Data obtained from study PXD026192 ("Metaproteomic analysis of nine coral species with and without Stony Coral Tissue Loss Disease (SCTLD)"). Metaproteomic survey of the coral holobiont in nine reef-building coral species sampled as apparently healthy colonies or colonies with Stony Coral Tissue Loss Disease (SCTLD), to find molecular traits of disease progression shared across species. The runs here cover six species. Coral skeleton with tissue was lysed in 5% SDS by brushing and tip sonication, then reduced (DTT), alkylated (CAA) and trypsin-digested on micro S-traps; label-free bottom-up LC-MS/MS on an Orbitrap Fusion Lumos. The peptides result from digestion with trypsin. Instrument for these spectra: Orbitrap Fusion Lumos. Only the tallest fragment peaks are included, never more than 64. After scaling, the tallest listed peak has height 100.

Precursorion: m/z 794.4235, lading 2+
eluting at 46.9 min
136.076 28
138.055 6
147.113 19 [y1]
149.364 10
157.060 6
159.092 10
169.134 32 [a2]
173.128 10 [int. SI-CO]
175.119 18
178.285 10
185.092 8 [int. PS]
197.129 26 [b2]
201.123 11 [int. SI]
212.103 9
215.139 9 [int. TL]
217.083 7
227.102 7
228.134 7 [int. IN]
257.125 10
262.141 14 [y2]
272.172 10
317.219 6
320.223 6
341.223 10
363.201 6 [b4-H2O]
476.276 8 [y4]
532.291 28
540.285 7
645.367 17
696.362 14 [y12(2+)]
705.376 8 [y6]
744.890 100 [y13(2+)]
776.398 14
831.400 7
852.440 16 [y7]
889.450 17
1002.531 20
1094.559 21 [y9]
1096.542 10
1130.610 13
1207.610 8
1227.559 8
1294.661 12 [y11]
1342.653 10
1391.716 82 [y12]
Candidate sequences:
* VPPSINQFTQTLDK (99%)
Modifications: none; Chemical formula: C71H114N18O23; Theoretical neutral mass: 1586.8304 Da; Cleavages seen: 9 of 13; Measured neutral mass: 1586.832 Da; Order not shown by the fragments: S4-I5, N6-Q7, T9-Q10, T11-L12